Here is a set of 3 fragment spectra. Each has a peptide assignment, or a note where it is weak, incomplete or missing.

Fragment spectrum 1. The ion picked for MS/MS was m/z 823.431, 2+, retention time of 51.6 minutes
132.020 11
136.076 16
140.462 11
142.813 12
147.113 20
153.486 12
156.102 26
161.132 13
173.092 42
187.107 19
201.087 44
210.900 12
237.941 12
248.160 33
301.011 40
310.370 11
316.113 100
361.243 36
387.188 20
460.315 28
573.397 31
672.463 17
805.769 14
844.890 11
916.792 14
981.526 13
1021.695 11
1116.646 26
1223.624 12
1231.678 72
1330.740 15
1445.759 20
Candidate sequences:
* AEDVDDK[Lactyl]EVIVLTK 0.90
Mods: lactylation on K7; Explained intensity: 63%; Peptide ends: one end was not made by the enzyme; Residues the ladder does not order: A1-E2, D6-E8
Peak identities: 147.11 [y1] | 248.16 [y2] | 361.24 [y3] | 460.32 [y4] | 573.40 [y5] | 672.46 [y6] | 1116.65 [y9] | 1231.68 [y10] | 1330.74 [y11] | 1445.76 [y12] | 201.09 [b2] | 316.11 [b3] | 173.09 [a2]

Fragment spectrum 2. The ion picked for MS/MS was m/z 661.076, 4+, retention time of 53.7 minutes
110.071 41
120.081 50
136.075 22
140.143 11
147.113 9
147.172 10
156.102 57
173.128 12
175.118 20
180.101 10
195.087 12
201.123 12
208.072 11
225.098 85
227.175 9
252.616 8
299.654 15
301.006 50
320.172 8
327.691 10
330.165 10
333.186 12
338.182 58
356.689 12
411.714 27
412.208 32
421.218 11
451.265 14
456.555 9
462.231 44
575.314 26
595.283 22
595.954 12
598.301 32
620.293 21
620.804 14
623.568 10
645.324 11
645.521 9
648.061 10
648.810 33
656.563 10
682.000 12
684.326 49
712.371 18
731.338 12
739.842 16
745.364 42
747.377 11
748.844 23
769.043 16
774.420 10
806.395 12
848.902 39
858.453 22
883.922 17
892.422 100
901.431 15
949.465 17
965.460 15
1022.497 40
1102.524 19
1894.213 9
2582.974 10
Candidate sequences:
* SHLLM[Oxidation]FLSK[Lactyl]EAGHFDQHLESAR 0.90
Mods: oxidation on M5 and lactylation on K9; Explained intensity: 73%; Residues the ladder does not order: S1-H2, F14-D15, S20-A21
Peak identities: 175.12 [y1] | 333.19 [y3] | 462.23 [y4] | 575.31 [y5] | 712.37 [y6] | 356.69 [y6++] | 1102.52 [y9] | 620.29 [y10++] | 648.81 [y11++] | 684.33 [y12++] | 456.56 [y12+++] | 748.84 [y13++] | 848.90 [y14++] | 892.42 [y15++] | 595.28 [y15+++] | 1022.50 [y17++] | 682.00 [y17+++] | 806.40 [y20+++] | 225.10 [b2] | 338.18 [b3] | 451.27 [b4] | 598.30 [b5] | 299.65 [b5++] | 745.36 [b6] | 858.45 [b7] | 901.43 [b15++] | 965.46 [b16++] | 411.71 [y7-H2O++] | 412.21 [y7-NH3++] | 739.84 [y13-H2O++] | 320.17 [b3-H2O] | 173.13 [internal-LS-CO] | 195.09 [internal-GH] | 201.12 [internal-LS] | 227.18 [internal-LL] | 330.17 [internal-K[Lactyl]E] | 110.07 [imm. H] | 120.08 [imm. F]

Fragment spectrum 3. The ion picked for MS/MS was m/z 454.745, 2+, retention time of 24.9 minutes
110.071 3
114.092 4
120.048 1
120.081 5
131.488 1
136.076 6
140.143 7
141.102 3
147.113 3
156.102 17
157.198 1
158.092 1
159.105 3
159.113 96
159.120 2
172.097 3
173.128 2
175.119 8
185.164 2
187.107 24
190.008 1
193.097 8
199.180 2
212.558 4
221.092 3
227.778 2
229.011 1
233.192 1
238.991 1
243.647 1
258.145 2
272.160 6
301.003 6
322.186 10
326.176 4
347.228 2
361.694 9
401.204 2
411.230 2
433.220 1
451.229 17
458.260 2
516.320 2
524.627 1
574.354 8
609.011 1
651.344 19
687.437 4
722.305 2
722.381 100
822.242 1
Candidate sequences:
* SVAK[Lactyl]EFR 0.75
Peak identities: 175.12 [y1] | 322.19 [y2] | 451.23 [y3] | 651.34 [y4] | 326.18 [y4++] | 722.38 [y5] | 361.69 [y5++] | 411.23 [y6++] | 187.11 [b2] | 258.15 [b3] | 458.26 [b4] | 158.09 [y1-NH3] | 433.22 [y3-H2O] | 159.11 [a2] | 272.16 [internal-AK[Lactyl]] | 401.20 [internal-AK[Lactyl]E] | 120.08 [imm. F]

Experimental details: Organism: Frankliniella sp. BIOUG14947-G11. Survey of lysine lactylation across the proteome of the western flower thrips, a vector of plant viruses. Whole thrips proteins were digested and lactylated peptides were enriched with an anti-lactyllysine antibody; there are no experimental groups. Digestion enzyme: trypsin. Fragmentation by HCD; spectra measured on Q Exactive HF.